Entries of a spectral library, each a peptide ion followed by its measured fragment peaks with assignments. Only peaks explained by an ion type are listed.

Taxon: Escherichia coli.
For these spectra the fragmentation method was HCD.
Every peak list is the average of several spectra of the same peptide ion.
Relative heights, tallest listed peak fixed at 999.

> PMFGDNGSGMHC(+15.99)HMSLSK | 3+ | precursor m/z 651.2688
147.1122 253 y1
201.1051 999 a2
216.1340 106 y2-H2O
229.0996 592 b2
234.1443 396 y2
347.2283 83 y3
376.1698 84 b3
434.2581 287 y4
548.2156 106 b5
565.3007 244 y5
702.3581 111 y6
1290.5403 70 y12
Confidence: very high, 98%

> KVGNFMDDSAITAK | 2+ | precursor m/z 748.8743
120.0811 164 immonium F
129.1025 999 y1-H2O
130.0866 142 y1-NH3
147.1130 275 y1
218.1505 189 y2
228.1702 63 b2
319.1978 268 y3
590.3474 62 y6
739.8805 64 p-H2O^2+
740.3605 125 p-NH3^2+
820.4110 86 y8
907.4012 62 b8
951.4456 126 y9
1065.4784 230 b10
1098.5137 115 y10
1178.5570 75 b11
1269.5770 246 y12
1368.6635 95 y13
Confidence: very high, 99%

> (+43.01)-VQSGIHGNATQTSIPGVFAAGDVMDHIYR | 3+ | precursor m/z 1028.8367
101.0714 156 immonium Q
115.0870 107 a1
120.0811 70 immonium F
143.0817 118 b1
155.0816 352 internal PG
175.1191 125 y1
212.1029 84 internal TQ-H2O
230.1137 81 internal TQ
254.1498 438 internal PGV
271.1399 157 b2
338.1819 121 y2
397.1830 94 b4-H2O
401.2179 169 internal PGVF
472.2550 166 internal PGVFA
495.7405 118 b10-H2O^2+
543.2915 99 internal PGVFAA
559.7699 108 b11-H2O^2+
588.3243 587 y4
588.7775 80 y10^2+
610.2933 154 b12-H2O^2+
619.2987 134 b12^2+
653.8093 167 b13-H2O^2+
665.3357 123 b6
697.8281 110 y12^2+
703.3521 97 y5
824.3994 586 y15^2+
834.3910 164 y6
836.3992 115 b8
907.4363 240 b9
933.4599 265 y7
1008.4836 219 b10
1048.4861 116 y8
1105.5074 542 y9
1136.5431 138 b11
1176.5446 501 y10
1247.5815 414 y11
1306.6112 427 b13-H2O
1324.6215 234 b13
1394.6514 487 y12
1409.7103 94 a14
1419.6948 280 b14-H2O
1437.7057 379 b14
1550.7378 113 y14
1647.7924 999 y15
Confidence: very high, 99%